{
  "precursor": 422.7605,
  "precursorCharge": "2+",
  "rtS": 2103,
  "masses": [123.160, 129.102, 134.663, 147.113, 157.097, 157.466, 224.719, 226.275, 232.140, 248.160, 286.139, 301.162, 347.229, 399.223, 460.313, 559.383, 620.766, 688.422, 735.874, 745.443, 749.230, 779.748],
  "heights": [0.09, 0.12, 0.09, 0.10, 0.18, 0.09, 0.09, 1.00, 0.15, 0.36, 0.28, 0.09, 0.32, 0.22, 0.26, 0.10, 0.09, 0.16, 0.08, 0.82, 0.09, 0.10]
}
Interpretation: GVEIVTVK (0.98)
Molecular formula: C38H69N9O12
Monoisotopic mass: 843.5066 Da
Precursor mass error: -0.1 ppm
Intensity explained: 30%
Cleavages seen: 5 of 7
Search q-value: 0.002
Taxon: Chlamydomonas reinhardtii
Neutral mass: 843.506 Da
Residues whose order the peaks leave open: G1-V2, T6-V7
Ions assigned: 129.102 (a2) | 147.113 (y1) | 157.097 (b2) | 286.139 (b3) | 347.229 (y3) | 399.223 (b4) | 559.383 (y5) | 688.422 (y6)

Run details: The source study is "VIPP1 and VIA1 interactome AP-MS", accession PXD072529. Species listed for the study: Synechocystis sp. PCC 6803 and Chlamydomonas reinhardtii. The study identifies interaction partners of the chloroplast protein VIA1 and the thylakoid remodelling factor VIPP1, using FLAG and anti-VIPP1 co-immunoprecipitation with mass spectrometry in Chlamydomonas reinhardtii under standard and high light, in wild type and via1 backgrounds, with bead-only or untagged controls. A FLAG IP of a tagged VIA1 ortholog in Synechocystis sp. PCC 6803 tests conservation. Sample details: extract: co-immunoprecipitation eluate, in-gel trypsin digest. Proteins were digested with trypsin. Which fragmentation method? HCD.